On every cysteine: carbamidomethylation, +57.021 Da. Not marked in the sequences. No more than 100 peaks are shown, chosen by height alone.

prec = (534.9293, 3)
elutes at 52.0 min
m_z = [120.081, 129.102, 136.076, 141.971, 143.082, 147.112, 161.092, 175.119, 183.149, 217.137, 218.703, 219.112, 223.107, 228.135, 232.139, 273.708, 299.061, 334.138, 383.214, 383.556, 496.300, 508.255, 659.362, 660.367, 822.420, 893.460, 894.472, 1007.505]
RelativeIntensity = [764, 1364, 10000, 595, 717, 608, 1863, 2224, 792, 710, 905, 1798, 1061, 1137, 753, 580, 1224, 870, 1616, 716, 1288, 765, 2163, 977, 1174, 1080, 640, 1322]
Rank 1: TSYMLNAYYLAHR, 0.99
Matched intensity: 65%
Source protein: X8 domain-containing protein (PROFUN_08340, A0A2P6NI47)
Position in protein: 913-925
Measured neutral mass: 1601.766 Da
Assigned peaks: 136.076 immonium Y, 161.092 a2, 175.119 y1, 228.135 internal LN, 334.138 b3-H2O, 383.214 y3, 496.300 y4, 659.362 y5, 660.367 y5 isotope, 822.420 y6, 893.460 y7, 1007.505 y8

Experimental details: The study covers Lodderomyces parapsilosis and Planoprotostelium fungivorum. Conditions of this sample: material: amoeba trophozoite cytoplasmic granules; medium: 2 mM phosphate buffer with Candida parapsilosis as food; extract: 2% acetic acid extract of membrane pellet, 10 kDa concentrated. The peptides come from proteins digested with trypsin. The mass spectrometer was Q Exactive HF.